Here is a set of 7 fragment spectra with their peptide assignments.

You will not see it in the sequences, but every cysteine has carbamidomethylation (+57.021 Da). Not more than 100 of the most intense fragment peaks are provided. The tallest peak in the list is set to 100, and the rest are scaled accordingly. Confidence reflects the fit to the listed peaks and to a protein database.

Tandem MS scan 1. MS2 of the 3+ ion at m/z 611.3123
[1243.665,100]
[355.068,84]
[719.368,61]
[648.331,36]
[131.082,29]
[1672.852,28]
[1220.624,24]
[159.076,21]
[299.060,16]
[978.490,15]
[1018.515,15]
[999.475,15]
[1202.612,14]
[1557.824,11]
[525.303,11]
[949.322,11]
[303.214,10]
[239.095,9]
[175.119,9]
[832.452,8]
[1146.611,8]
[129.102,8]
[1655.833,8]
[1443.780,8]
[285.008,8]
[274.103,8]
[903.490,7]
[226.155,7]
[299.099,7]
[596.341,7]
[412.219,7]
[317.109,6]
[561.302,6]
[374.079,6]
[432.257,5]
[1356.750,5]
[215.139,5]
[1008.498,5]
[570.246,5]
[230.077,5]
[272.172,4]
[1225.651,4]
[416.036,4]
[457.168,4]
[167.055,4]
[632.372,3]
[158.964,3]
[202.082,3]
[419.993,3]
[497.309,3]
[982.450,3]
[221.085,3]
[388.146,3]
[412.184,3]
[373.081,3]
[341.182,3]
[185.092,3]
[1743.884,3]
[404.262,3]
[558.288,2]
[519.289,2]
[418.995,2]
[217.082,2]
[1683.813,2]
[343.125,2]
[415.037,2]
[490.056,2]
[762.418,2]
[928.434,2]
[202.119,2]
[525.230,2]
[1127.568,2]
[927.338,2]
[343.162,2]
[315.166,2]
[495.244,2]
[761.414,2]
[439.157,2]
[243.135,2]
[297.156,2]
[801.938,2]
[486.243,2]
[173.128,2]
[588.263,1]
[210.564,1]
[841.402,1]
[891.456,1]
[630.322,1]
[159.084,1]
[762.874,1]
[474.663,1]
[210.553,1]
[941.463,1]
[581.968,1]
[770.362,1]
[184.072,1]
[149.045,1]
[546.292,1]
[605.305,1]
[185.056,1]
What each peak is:
- a2, 131.082
- b2, 159.076
- y1, 175.119
- NS-H2O internal, 184.072
- NS internal, 202.082
- SE internal, 217.082
- PK internal, 226.155
- DN internal, 230.077
- b3, 274.103
- NSI-H2O internal, 297.156
- DNS-H2O internal, 299.099
- y2, 303.214
- NSI internal, 315.166
- DNS internal, 317.109
- PKD internal, 341.182
- b4, 388.146
- NSIP internal, 412.219
- y3, 432.257
- b5-H2O, 457.168
- PKDAI internal, 525.303
- y15+++, 558.288
- y4, 561.302
- b6-H2O, 570.246
- y16+++, 581.968
- b6, 588.263
- PKDAIA internal, 596.341
- p-NH3+++, 605.305
- y5-H2O, 630.322
- y5, 648.331
- y6, 719.368
- y7, 832.452
- y8, 903.490
- b9, 928.434
- b10-NH3, 982.450
- b10, 999.475
- y9, 1018.515
- y10, 1146.611
- y11-H2O, 1225.651
- y11, 1243.665
- y12, 1356.750
- y13, 1443.780
- y14, 1557.824
- y15-NH3, 1655.833
- y15, 1672.852
- y16, 1743.884
First choice: SADNSIPKDAIASEEKR via the M+1 peak
Confidence in the match: 99%
Modified residues: none
Backbone bonds with an ion: 16 of 16
Stretches of unproven order: none

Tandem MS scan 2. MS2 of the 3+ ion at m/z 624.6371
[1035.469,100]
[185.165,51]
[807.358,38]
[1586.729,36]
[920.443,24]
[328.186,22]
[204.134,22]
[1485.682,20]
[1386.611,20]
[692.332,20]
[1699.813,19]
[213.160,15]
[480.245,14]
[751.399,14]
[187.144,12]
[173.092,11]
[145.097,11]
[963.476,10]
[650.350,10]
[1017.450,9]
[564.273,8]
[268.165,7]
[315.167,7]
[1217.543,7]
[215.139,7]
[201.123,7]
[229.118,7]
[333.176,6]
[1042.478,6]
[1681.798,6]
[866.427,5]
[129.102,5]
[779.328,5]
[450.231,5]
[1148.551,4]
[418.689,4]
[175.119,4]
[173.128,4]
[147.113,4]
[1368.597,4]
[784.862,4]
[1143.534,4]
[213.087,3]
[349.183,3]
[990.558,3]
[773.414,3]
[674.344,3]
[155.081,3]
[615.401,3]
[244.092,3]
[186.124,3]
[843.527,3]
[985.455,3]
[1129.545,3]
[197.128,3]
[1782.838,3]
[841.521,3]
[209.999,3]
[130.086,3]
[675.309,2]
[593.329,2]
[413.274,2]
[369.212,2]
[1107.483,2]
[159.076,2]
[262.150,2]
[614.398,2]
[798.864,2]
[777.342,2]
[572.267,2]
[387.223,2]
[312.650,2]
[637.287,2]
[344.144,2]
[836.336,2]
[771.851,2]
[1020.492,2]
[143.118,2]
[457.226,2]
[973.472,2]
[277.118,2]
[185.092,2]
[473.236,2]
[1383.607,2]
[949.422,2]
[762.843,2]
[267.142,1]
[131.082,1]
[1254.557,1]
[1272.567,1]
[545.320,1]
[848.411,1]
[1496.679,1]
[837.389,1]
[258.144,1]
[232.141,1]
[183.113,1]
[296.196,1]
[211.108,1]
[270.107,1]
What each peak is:
- y1-H2O, 129.102
- y1-NH3, 130.086
- a2, 145.097
- y1, 147.113
- b2-H2O, 155.081
- b2, 173.092
- y2-H2O, 186.124
- y2, 204.134
- b3-H2O, 268.165
- y3-H2O, 315.167
- y3, 333.176
- b4-H2O, 369.212
- b4, 387.223
- y4, 480.245
- y11++, 572.267
- y5, 593.329
- y6, 650.350
- y7, 751.399
- y15-H2O++, 784.862
- y9, 985.455
- y10, 1042.478
- y11, 1143.534
- y12-H2O, 1254.557
- y12, 1272.567
- y13-H2O, 1368.597
- y13, 1386.611
- y14, 1485.682
- y15, 1586.729
- y16-H2O, 1681.798
- y16, 1699.813
- y17-H2O, 1782.838
First choice: ATLTVNETGPDTGIFEGK, carrying a sodium ion in place of a proton (+21.982 Da) at an undetermined site
Confidence in the match: 90%

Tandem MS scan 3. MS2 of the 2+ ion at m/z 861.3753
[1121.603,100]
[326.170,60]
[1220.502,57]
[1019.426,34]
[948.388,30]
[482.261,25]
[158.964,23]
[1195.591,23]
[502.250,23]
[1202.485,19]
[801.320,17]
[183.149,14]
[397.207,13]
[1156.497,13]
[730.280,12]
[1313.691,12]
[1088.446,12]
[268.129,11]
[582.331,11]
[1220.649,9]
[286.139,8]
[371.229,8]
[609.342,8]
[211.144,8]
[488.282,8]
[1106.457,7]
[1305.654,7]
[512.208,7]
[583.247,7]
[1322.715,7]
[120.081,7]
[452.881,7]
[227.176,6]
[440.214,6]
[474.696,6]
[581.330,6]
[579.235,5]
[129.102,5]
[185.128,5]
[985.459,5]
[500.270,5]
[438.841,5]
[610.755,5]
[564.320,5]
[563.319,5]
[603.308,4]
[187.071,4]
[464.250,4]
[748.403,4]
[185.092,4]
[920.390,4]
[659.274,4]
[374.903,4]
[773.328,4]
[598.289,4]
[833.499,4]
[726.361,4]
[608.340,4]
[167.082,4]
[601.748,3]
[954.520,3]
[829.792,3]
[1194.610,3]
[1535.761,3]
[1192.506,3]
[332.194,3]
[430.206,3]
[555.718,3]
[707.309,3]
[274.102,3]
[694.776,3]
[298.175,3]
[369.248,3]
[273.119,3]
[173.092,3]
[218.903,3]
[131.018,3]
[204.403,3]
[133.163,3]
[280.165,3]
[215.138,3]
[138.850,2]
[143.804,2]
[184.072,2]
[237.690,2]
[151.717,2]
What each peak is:
- Imm-F, 120.081
- ASN internal, 273.119
- y3-H2O, 274.102
- PLD internal, 326.170
- PLDA internal, 397.207
- NPLD internal, 440.214
- b9++, 474.696
- y5, 502.250
- b5, 512.208
- b6, 583.247
- y6-H2O, 598.289
- b12-H2O++, 601.748
- b12++, 610.755
- b13++, 659.274
- b14-NH3++, 707.309
- b7, 730.280
- b15++, 773.328
- b8, 801.320
- a9, 920.390
- b9, 948.388
- b10, 1019.426
- b11-H2O, 1088.446
- b11, 1106.457
- b12-CH4SO, 1156.497
- a12, 1192.506
- b12-H2O, 1202.485
- b12, 1220.502
First choice: DTASHAM(ox)AFASNPLDAS
Confidence in the match: 98%
Modified residues: oxidation on M7
Backbone bonds with an ion: 10 of 16
Cleavage: one end was not made by the enzyme
Stretches of unproven order: D1-H5, L14-D15, A16-S17

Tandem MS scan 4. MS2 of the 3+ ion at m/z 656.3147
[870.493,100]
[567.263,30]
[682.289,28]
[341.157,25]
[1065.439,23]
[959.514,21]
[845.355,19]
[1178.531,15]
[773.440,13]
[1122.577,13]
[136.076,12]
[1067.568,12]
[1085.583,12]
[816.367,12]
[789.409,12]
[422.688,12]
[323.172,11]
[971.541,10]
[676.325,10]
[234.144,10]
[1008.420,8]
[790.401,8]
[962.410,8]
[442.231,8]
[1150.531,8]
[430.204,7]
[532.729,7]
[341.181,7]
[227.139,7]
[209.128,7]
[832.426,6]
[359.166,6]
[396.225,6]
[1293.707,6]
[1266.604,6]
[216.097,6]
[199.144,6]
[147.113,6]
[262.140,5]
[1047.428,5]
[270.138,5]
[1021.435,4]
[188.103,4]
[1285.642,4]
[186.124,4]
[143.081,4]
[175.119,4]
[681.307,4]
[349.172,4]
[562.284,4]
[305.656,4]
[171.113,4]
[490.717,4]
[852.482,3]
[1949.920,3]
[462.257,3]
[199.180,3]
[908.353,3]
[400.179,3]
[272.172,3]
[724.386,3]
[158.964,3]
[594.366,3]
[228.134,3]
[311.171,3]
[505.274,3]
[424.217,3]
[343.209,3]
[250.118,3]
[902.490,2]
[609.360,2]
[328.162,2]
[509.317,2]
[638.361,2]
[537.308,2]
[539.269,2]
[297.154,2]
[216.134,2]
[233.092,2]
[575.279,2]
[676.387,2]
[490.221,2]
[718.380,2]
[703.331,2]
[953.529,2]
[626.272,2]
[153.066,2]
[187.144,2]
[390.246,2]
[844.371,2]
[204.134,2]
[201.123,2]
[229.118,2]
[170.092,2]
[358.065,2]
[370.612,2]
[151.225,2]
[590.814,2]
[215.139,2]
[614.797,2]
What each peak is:
- Imm-Y, 136.076
- y1, 147.113
- y2-H2O, 216.134
- y2, 234.144
- NNV internal, 328.162
- b3-H2O, 341.157
- y3, 349.172
- b3, 359.166
- b4, 430.204
- a5, 539.269
- y5, 562.284
- b5, 567.263
- y6, 676.325
- b6, 682.289
- b12++, 703.331
- y7, 789.409
- b7, 845.355
- y8, 902.490
- y9, 959.514
- b8, 1008.420
- b9-H2O, 1047.428
- b9, 1065.439
- y10, 1122.577
- a10, 1150.531
- b10, 1178.531
- y11, 1285.642
First choice: RSDAHN(deam)YYGILNNVDSK
Confidence in the match: 98%
Modified residues: deamidation on N6
Backbone bonds with an ion: 13 of 16
Stretches of unproven order: R1-D3, N13-V14

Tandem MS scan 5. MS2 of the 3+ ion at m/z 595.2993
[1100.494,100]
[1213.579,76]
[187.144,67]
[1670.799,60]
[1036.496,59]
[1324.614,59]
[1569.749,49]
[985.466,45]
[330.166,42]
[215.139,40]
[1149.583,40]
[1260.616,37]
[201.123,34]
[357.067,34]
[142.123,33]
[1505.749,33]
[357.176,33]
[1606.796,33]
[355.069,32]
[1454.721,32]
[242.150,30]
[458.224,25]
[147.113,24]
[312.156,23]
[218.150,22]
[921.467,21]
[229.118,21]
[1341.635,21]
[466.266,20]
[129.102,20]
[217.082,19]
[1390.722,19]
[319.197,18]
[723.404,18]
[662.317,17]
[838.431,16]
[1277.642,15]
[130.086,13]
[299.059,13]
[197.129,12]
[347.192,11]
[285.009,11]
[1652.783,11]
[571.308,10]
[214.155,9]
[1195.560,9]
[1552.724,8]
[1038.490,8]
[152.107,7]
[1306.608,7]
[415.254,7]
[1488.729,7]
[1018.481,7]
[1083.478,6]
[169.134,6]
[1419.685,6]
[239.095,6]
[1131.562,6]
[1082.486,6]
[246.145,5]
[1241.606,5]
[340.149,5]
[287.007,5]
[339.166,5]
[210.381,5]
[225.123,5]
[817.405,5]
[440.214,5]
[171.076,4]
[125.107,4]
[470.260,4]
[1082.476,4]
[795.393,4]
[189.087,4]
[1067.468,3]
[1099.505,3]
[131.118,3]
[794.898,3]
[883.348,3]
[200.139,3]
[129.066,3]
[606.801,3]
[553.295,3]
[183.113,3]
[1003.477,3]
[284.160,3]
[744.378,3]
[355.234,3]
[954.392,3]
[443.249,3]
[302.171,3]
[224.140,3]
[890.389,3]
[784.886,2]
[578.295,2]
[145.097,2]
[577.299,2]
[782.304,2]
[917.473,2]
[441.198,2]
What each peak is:
- y1-H2O, 129.102
- y1-NH3, 130.086
- y1, 147.113
- a2, 187.144
- TD-CO internal, 189.087
- b2-H2O, 197.129
- y2-H2O, 200.139
- y2-NH3, 201.123
- LQ-CO internal, 214.155
- b2, 215.139
- TD internal, 217.082
- y2, 218.150
- y4-NH3++, 225.123
- DL internal, 229.118
- LQ internal, 242.150
- a3, 302.171
- b3-H2O, 312.156
- y3, 319.197
- b3, 330.166
- LQL internal, 355.234
- DLQ internal, 357.176
- a4, 415.254
- b4, 443.249
- TDLQ internal, 458.224
- y4, 466.266
- DLQL internal, 470.260
- b5-H2O, 553.295
- b5, 571.308
- y5-H2O, 577.299
- y11-H2O++, 662.317
- y6, 723.404
- y7, 838.431
- y8-CH4SO, 921.467
- y8, 985.466
- y9-CH4SO, 1036.496
- y9-H2O, 1082.486
- y9, 1100.494
- y10-CH4SO, 1149.583
- y10-H2O, 1195.560
- y10, 1213.579
- y11-CH4SO, 1277.642
- y11-NH3, 1324.614
- y11, 1341.635
- y12-CH4SO, 1390.722
- y12, 1454.721
- y13-CH4SO, 1505.749
- y13-NH3, 1552.724
- y13, 1569.749
- y14-CH4SO, 1606.796
- y14-H2O, 1652.783
- y14, 1670.799
First choice: ITDLQLN(deam)M(ox)DKEFTAK
Confidence in the match: 99%
Modified residues: deamidation on N7 and oxidation on M8
Backbone bonds with an ion: 13 of 14
Stretches of unproven order: K10-E11

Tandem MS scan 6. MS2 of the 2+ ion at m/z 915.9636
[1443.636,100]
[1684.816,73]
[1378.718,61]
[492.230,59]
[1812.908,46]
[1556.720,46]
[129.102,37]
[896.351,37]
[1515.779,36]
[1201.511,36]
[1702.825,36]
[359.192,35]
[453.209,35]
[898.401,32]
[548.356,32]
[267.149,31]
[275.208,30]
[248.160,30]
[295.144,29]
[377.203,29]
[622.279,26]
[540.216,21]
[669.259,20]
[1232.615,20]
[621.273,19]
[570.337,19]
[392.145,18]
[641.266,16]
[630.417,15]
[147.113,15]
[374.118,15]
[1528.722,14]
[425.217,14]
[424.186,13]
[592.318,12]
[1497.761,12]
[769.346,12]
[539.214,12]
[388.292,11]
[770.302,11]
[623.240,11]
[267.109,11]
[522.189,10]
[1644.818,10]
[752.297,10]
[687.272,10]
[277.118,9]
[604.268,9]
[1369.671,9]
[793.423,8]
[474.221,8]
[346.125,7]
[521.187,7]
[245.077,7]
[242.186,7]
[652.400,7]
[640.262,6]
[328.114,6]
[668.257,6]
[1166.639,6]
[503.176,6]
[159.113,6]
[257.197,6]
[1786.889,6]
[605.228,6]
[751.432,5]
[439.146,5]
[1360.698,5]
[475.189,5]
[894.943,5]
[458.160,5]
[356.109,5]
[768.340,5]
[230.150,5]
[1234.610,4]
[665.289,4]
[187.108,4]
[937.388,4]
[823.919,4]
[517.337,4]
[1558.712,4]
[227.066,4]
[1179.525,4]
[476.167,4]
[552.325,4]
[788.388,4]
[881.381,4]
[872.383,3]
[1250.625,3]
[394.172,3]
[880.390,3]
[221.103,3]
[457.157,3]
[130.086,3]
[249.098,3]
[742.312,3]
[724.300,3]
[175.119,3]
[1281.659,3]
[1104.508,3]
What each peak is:
- y1-H2O, 129.102
- y1-NH3, 130.086
- y1, 147.113
- a2, 159.113
- b2, 187.108
- y2-H2O, 257.197
- y2, 275.208
- y3, 388.292
- a4, 425.217
- b4, 453.209
- y4, 517.337
- y5, 630.417
- b6, 665.289
- y10, 1166.639
- b11, 1201.511
- y11, 1281.659
- y12-H2O, 1360.698
- y12, 1378.718
- b13, 1443.636
- y13-H2O, 1497.761
- y13, 1515.779
- a14, 1528.722
- b14, 1556.720
- y14, 1644.818
- b15, 1684.816
First choice: SVEHPDQITGDIEIKK and a sodium ion in place of a proton (+21.982 Da), position not fixed by the fragments
Confidence in the match: 90%

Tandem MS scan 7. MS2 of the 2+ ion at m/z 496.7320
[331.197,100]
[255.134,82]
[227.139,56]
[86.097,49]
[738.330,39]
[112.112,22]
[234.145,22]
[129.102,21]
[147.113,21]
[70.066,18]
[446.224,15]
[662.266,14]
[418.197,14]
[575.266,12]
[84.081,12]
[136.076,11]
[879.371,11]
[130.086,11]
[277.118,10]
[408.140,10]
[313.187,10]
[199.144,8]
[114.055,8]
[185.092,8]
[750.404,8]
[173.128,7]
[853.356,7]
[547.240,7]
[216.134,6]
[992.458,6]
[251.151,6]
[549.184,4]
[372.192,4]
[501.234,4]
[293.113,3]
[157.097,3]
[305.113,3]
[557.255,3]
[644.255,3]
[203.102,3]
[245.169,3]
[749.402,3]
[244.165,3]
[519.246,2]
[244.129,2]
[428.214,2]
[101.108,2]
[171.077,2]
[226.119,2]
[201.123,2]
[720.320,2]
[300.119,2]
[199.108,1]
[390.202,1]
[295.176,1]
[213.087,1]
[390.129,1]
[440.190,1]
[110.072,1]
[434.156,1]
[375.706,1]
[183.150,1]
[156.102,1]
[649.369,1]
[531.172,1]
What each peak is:
- Imm-P, 70.066
- Imm-K-NH3, 84.081
- Imm-L/I, 86.097
- Imm-K, 101.108
- a1, 112.112
- y1-H2O, 129.102
- y1-NH3, 130.086
- Imm-Y, 136.076
- y1, 147.113
- PS-CO internal, 157.097
- PS internal, 185.092
- DP internal, 213.087
- y2-H2O, 216.134
- a2, 227.139
- y2, 234.145
- b2, 255.134
- YE internal, 293.113
- DPS internal, 300.119
- y3-H2O, 313.187
- y3, 331.197
- DYE-H2O internal, 390.129
- a3, 390.202
- DYE internal, 408.140
- b3, 418.197
- y4-H2O, 428.214
- y4, 446.224
- a4, 519.246
- b4, 547.240
- y5-H2O, 557.255
- y5, 575.266
- b5-H2O, 644.255
- b5, 662.266
- y6-H2O, 720.320
- y6, 738.330
- y7, 853.356
- p, 992.458
First choice: (+26)-LDYEDPSK
Confidence in the match: 85%
Modified residues: an acetaldehyde adduct on the N-terminus
Backbone bonds with an ion: 7 of 7
Stretches of unproven order: none

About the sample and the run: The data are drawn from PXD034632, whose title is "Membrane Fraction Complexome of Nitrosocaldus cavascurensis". The analysed material came from Candidatus Nitrosocaldus cavascurensis. Digested with trypsin. The experiment used Q Exactive HF as its mass spectrometer. Charge deconvolution was applied to those fragments whose charge was readable.